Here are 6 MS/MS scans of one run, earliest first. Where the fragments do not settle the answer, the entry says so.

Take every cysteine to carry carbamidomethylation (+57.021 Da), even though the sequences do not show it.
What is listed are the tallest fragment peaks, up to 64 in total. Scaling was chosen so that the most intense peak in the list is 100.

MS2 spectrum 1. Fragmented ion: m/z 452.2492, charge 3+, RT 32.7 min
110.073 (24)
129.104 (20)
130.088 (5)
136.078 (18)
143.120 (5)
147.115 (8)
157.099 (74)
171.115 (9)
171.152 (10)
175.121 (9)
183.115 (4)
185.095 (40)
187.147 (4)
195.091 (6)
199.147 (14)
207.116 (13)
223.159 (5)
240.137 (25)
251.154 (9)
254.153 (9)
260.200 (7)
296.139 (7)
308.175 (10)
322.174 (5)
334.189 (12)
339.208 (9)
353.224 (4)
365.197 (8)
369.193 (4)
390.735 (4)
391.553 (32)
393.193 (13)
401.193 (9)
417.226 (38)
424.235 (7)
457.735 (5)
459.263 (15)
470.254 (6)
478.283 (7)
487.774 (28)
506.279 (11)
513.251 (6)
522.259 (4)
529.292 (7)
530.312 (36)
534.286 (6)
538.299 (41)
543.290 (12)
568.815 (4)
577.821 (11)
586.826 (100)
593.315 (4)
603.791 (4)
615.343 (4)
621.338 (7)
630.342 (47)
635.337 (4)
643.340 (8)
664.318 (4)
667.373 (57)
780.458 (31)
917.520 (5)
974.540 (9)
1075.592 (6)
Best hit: no confident match

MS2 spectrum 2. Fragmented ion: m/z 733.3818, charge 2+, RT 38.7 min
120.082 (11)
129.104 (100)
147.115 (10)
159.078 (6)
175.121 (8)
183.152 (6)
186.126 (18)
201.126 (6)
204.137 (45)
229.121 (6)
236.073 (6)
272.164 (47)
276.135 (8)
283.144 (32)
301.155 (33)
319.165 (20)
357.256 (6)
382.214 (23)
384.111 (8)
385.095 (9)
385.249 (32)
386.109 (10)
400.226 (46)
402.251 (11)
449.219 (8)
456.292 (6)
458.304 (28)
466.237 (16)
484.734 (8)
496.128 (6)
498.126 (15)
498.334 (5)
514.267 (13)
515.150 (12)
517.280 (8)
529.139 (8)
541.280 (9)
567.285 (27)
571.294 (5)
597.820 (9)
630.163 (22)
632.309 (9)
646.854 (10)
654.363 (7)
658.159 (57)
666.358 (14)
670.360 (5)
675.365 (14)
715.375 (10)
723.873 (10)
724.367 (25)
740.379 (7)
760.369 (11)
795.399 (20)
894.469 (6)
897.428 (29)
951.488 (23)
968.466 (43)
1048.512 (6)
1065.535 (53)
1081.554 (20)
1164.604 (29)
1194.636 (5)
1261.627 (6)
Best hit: DGKVNGVEVTFDGK selected as M+1
Reliability: 99%
Not ruled out: none found
Modified residues: none | Intensity explained: 56% | Bond coverage: 13 of 13 | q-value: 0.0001
Fragment matches: 129.104 is y1-H2O | 1065.535 is y10 | 400.226 is b4 | 204.137 is y2 | 301.155 is b3 | 283.144 is b3-H2O | 1164.604 is y11 | 567.285 is y5 | 724.367 is prec-NH3++ | 951.488 is y9 | 382.214 is b4-H2O | 319.165 is y3 | 795.399 is y7 | 186.126 is y2-H2O | 466.237 is y4 | 666.358 is y6 | 675.365 is y13++ | 514.267 is b5 | 120.082 is immonium F | 646.854 is y12++ | 723.873 is prec-H2O++ | 147.115 is y1 | 1261.627 is b12 | 1048.512 is y10-NH3 | 201.126 is internal VT | 894.469 is y8 | 229.121 is internal VE | 571.294 is b6 | 670.360 is b7

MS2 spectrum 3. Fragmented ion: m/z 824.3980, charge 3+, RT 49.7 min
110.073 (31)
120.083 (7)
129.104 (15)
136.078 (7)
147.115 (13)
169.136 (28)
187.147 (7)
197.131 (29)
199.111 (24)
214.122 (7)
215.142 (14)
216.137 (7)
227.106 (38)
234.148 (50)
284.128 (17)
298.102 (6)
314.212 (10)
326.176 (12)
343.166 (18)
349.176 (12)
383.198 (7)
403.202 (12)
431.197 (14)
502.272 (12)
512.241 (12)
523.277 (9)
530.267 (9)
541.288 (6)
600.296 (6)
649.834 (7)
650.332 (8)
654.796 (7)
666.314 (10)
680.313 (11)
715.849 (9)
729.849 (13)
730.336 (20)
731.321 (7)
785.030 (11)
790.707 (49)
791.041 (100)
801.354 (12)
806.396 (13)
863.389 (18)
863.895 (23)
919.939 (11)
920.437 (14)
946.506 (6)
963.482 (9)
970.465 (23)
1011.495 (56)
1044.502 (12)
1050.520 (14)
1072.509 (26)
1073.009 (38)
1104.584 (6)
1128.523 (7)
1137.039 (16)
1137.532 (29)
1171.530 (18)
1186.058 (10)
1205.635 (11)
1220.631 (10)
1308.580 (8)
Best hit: VPEGFTISATSAHCPIASMYDSK selected as M+2
Reliability: 99%
Not ruled out: none found
Modified residues: only the fixed ones | Intensity explained: 71% | Bond coverage: 15 of 22 | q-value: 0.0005 | Protein's organism: Carnobacterium divergens
Fragment matches: 791.041 is y22+++ iso1 | 1011.495 is y9 | 234.148 is y2 | 790.707 is y22+++ | 1073.009 is y20++ iso1 | 110.073 is immonium H | 1137.532 is y21++ iso1 | 197.131 is b2 | 169.136 is a2 | 1072.509 is y20++ | 863.895 is y16++ iso1 | 970.465 is y18++ | 863.389 is y16++ | 1171.530 is y10 | 284.128 is internal PEG | 1137.039 is y21++ | 129.104 is y1-H2O | 920.437 is y17++ iso1 | 431.197 is internal PEGF | 147.115 is y1 | 729.849 is b14++ | 512.241 is y4 | 502.272 is a5 | 801.354 is y7 | 326.176 is b3 | 349.176 is y3 | 919.939 is y17++ | 530.267 is b5 | 1308.580 is y11 | 650.332 is b13++ iso1 | 120.083 is immonium F | 216.137 is y2-H2O | 654.796 is y11++ | 649.834 is b13++ | 383.198 is b4 | 1128.523 is y21-NH3++ | 136.078 is immonium Y

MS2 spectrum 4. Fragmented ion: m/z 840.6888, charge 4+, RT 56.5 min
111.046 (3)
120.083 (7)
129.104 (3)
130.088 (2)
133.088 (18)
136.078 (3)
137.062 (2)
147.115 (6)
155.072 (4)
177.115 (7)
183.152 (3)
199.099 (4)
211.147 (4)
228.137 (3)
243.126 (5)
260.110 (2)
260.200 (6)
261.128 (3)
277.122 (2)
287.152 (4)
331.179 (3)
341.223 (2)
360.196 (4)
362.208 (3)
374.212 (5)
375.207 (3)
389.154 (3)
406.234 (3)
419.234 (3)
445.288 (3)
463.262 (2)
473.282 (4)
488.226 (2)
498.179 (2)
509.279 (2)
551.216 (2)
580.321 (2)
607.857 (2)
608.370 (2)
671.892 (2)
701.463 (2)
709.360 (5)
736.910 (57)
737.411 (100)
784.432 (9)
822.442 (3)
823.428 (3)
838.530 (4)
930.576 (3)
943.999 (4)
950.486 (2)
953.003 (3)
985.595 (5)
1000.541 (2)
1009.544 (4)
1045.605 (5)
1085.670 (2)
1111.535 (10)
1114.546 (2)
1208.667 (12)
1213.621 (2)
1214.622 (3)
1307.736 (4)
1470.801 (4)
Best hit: ISGEGKPLILLHGNGEDSSIFEDQIEAFSQK selected as M+1
Reliability: 90%
Not ruled out: none found
Modified residues: none | Intensity explained: 11% | Bond coverage: 8 of 30 | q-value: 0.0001
Fragment matches: 120.083 is immonium F | 147.115 is y1 | 709.360 is y6 | 943.999 is b19-H2O++ | 1009.544 is b20++ | 362.208 is y3 | 129.104 is y1-H2O | 953.003 is b19++ | 822.442 is y7 | 580.321 is y5 | 1000.541 is b20-H2O++ | 130.088 is y1-NH3 | 509.279 is y4

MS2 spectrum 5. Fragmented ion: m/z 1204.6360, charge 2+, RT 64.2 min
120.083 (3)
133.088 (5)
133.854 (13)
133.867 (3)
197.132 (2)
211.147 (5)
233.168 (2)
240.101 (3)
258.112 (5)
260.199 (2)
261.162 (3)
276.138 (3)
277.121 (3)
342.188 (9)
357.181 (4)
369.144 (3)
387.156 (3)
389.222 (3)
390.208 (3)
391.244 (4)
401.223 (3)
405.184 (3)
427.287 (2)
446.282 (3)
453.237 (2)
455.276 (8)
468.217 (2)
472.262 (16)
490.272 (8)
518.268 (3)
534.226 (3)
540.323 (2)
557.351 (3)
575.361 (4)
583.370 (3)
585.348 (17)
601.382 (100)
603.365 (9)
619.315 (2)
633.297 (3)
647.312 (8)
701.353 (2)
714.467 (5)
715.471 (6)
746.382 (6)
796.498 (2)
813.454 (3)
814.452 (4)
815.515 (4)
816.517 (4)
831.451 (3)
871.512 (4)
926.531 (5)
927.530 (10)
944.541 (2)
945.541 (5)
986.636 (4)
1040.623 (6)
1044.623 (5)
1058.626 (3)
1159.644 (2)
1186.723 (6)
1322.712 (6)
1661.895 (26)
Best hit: LFEQEVPEIYDGTVEIVSIAR selected as M+1
Reliability: 90%
Not ruled out: none found
Modified residues: none | Intensity explained: 20% | Bond coverage: 9 of 20 | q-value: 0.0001
Fragment matches: 1661.895 is y15 | 490.272 is a4 | 647.312 is b5 | 746.382 is b6 | 1322.712 is y12 | 1044.623 is y10 | 120.083 is immonium F | 518.268 is b4 | 446.282 is y4 | 390.208 is b3 | 831.451 is y15++ | 261.162 is b2 | 233.168 is a2 | 1159.644 is y11 | 619.315 is a5

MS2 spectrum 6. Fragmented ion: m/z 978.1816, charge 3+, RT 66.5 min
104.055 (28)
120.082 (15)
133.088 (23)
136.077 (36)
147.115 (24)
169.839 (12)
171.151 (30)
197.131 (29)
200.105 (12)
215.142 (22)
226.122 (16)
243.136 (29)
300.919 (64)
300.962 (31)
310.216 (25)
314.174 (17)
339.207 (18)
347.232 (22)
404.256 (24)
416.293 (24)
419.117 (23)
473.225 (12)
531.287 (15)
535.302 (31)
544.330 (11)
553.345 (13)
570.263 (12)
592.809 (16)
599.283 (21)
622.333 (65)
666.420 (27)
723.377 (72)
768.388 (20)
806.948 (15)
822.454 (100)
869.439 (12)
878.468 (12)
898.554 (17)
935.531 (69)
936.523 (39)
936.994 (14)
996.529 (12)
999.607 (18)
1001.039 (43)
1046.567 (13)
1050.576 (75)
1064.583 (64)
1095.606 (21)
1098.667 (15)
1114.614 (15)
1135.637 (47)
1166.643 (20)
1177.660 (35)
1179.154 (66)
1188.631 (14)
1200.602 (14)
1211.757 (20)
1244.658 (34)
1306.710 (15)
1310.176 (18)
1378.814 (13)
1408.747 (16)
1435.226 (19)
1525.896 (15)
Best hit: LTLPQLSNEVADNETELEIVTSMGSIK selected as M+1
Reliability: 95%
Not ruled out: none found
Modified residues: none | Intensity explained: 46% | Bond coverage: 17 of 26 | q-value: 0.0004 | Protein's organism: Carnobacterium divergens
Fragment matches: 822.454 is y8 | 723.377 is y7 | 935.531 is y9 | 622.333 is y6 | 1064.583 is y10 | 1177.660 is y11 | 535.302 is y5 | 197.131 is b2-H2O | 243.136 is internal EL | 104.055 is immonium M | 666.420 is b6 | 310.216 is b3-H2O | 147.115 is y1 | 404.256 is y4 | 347.232 is y3 | 215.142 is b2 | 1095.606 is b10 | 1166.643 is b11 | 339.207 is internal LPQ | 226.122 is internal PQ | 1306.710 is y12 | 553.345 is b5 | 1046.567 is y10-H2O | 996.529 is b9

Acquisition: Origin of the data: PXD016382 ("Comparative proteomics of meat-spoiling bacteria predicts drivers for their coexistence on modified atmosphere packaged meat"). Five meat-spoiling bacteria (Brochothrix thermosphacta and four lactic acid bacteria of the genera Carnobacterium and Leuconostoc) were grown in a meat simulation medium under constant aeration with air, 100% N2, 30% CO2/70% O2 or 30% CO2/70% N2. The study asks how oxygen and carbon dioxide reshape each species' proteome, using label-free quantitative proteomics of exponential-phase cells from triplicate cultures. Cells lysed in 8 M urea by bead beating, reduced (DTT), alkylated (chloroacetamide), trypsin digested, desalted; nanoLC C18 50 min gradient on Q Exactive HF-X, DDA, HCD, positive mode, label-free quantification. Conditions of this sample: material: bacterial cells; medium: meat simulation medium; time: exponential growth phase. Peptides were produced with trypsin as the protease. Fragmentation by HCD; spectra measured on Q Exactive HF-X.